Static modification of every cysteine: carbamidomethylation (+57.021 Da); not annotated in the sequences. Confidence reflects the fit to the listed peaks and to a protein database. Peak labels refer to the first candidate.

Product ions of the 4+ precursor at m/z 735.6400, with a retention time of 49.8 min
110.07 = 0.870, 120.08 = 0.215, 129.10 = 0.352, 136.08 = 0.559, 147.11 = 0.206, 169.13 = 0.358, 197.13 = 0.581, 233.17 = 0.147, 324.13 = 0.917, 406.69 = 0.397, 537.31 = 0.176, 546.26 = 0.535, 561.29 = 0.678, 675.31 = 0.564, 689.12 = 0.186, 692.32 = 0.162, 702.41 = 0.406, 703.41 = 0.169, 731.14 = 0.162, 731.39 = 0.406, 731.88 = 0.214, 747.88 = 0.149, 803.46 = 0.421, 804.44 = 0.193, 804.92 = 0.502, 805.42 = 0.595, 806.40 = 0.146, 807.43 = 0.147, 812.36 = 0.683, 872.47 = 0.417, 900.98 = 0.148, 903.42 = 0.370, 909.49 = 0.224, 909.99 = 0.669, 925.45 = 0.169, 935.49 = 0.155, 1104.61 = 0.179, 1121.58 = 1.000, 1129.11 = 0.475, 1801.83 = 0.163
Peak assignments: 546.26 is y5, 675.31 is y6, 812.36 is y7, 406.69 is y7++, 925.45 is y8, 1121.58 is y10, 561.29 is y10++, 804.44 is y14++, 872.47 is y23+++, 324.13 is b3, 747.88 is b13++, 909.49 is b16++, 900.98 is b16-NH3++, 731.14 is p-NH3++++, 169.13 is internal PV-CO, 197.13 is internal PV, 110.07 is immonium H, 136.08 is immonium Y, 731.39 is p-NH3++++ 13C, 909.99 is b16++ 13C
Peptide candidates:
  EGHPVYPQLRPGYIPIPVLHEGAENR selected as M+1 | 0.85
Modified residues: none; Molecular formula: C134H204N38O37; Calculated mass: 2937.5250 Da; Cleavages seen: 8 of 25; Organism: Homo sapiens

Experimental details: Taxon: Homo sapiens. Protease: trypsin. The method of fragmentation was HCD.